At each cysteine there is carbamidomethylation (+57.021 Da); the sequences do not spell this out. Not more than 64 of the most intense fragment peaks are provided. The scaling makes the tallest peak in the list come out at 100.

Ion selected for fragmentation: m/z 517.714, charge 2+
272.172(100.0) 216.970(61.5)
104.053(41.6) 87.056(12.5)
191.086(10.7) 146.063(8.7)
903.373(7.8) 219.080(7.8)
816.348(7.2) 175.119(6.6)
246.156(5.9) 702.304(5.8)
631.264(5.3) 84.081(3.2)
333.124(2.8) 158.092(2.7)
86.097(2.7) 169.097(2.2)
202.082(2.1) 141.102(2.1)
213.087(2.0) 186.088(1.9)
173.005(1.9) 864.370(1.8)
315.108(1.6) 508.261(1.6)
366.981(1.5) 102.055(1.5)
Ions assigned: Imm-N at 87.06, Imm-E at 102.06, Imm-M at 104.05, y1-NH3+ at 158.09, y1+ at 175.12, NA internal at 186.09, a2+ at 191.09, SN internal at 202.08, DP internal at 213.09, b2+ at 219.08, y2+ at 272.17, b3-H2O+ at 315.11, b3+ at 333.12, y5+ at 631.26, y6+ at 702.30, y7+ at 816.35, y8+ at 903.37
Peptide: MSNADEDPR
Match confidence: 99%
Elemental formula: C39H63N13O18S
Theoretical neutral mass: 1033.4135 Da
Cleavages seen: 6 of 8
Protein match: Uncharacterized protein (THAPSDRAFT_22483, B8C0M3)
Location: 620-628
Precursor neutral mass: 1033.413 Da

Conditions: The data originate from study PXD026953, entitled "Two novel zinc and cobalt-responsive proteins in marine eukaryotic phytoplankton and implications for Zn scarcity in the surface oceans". The sample: organism: Thalassiosira pseudonana; strain: CCMP1335; material: whole cells; treatment: zinc added (no cobalt); time: log phase; medium: EDTA-buffered trace metal seawater medium. The protease used was trypsin. Instrument used: Q Exactive.